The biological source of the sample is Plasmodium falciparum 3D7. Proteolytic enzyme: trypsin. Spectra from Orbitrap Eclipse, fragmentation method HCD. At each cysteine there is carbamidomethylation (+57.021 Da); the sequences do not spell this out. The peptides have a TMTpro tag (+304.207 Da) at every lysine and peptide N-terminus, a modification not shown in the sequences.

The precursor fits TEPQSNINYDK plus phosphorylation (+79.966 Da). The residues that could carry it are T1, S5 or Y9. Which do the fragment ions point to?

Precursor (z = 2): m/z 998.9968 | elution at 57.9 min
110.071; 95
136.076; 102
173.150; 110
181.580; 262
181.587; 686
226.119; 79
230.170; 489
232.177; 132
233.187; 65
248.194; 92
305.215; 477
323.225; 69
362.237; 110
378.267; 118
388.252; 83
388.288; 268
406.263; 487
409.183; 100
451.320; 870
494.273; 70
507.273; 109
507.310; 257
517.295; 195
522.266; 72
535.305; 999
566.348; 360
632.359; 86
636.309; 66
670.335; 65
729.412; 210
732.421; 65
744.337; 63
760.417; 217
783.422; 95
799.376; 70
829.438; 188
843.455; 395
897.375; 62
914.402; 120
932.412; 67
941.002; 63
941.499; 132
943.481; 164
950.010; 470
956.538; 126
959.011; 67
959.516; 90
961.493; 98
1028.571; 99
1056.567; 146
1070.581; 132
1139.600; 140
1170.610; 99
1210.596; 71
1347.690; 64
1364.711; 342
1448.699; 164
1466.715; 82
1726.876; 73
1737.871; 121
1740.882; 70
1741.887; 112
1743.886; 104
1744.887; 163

b1 at 406.263, b2 at 535.305 and b4 at 760.417 can be explained by S5 but not by T1. Supporting ion data: y3 at 729.412, y4 at 843.455 and y6 at 1070.581. Fit: S5, not Y9. The location is S5: TEPQS(ph)NINYDK.

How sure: 99%
Fragment assignments: y1 at 451.320; y2 at 566.348; y3 at 729.412; y4 at 843.455; y5 at 956.538; y6 at 1070.581; b1 at 406.263; b2 at 535.305; b3 at 632.359; b4 at 760.417; y7-H3PO4 at 1139.600; y9-H3PO4 at 1364.711; b2-H2O at 517.295; b5-H3PO4 at 829.438; b6-H3PO4 at 943.481; b7-H3PO4 at 1056.567; b8-H3PO4 at 1170.610; b10-H3PO4 at 1448.699; a1 at 378.267; a2 at 507.310; a4 at 732.421; parent-H3PO4++ at 950.010; PQ internal at 226.119; Imm-Y at 136.076; intact tag at 305.215